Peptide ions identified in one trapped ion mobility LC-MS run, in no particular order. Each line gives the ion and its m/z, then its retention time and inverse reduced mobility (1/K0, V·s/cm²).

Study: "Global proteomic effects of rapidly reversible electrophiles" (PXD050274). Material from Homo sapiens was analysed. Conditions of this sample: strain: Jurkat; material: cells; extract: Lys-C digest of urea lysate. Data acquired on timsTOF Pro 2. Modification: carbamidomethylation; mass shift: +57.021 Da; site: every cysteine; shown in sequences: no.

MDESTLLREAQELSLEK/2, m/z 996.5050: 41.7 min, 1/K0 1.223
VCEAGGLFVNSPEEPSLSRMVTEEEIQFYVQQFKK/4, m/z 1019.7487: 47.2 min, 1/K0 1.147
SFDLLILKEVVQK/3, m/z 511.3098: 43.7 min, 1/K0 0.783
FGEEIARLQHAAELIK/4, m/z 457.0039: 36.9 min, 1/K0 0.797
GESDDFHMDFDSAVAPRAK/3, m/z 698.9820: 30.8 min, 1/K0 0.939
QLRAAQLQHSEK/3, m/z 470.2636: 15.2 min, 1/K0 0.767
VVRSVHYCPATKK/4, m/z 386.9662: 13.9 min, 1/K0 0.714
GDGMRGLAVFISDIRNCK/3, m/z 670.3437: 40.0 min, 1/K0 0.937
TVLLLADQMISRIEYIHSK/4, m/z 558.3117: 46.0 min, 1/K0 0.815
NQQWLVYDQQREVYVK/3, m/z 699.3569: 31.8 min, 1/K0 0.922
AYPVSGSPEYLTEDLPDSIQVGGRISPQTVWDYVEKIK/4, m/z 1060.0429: 49.3 min, 1/K0 1.129
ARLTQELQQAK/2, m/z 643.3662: 20.6 min, 1/K0 0.925
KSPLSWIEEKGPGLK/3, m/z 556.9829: 32.6 min, 1/K0 0.826
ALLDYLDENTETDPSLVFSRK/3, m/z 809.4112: 42.1 min, 1/K0 1.015
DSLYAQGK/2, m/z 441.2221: 18.2 min, 1/K0 0.764
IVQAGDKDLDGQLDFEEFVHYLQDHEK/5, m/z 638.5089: 44.1 min, 1/K0 0.850
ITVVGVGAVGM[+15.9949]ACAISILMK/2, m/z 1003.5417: 46.8 min, 1/K0 1.171
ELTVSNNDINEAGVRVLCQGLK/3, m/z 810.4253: 36.3 min, 1/K0 1.025
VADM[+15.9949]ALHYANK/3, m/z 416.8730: 19.3 min, 1/K0 0.741